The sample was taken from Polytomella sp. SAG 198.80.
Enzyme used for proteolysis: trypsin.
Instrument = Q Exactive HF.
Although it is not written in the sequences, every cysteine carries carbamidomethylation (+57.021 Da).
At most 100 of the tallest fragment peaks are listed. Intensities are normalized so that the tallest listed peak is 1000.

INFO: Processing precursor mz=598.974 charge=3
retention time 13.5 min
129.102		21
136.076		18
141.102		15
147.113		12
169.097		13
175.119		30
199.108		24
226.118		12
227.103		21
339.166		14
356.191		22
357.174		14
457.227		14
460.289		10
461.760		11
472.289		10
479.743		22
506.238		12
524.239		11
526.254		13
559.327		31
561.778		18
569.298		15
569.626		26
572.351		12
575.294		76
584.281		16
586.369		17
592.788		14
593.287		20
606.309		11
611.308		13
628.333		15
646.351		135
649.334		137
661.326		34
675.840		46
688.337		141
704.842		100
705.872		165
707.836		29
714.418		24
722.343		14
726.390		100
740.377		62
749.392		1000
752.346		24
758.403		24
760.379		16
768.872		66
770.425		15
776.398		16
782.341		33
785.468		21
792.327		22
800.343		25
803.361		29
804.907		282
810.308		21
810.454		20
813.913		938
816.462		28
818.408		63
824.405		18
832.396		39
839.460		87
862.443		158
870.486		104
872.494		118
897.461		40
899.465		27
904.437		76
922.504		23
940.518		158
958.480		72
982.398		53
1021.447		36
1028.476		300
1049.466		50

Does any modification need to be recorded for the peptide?
No, none to report.

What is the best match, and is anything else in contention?
APESLLRPGADSNNPTR
Confidence: 99%
Competing matches: -

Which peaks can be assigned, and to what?
141.10 a2
169.10 b2
175.12 y1
199.11 PT internal
226.12 PGA internal
227.10 PE internal
356.19 y3-NH3
575.29 y16^3
584.28 y5-NH3
592.79 y11^2
593.29 y11^2 isotope
649.33 y12^2
688.34 y6
705.87 y13^2
749.39 y14^2
760.38 b15^2
803.36 y7
804.91 y15-H2O^2
813.91 y15^2
862.44 y16^2
1028.48 y10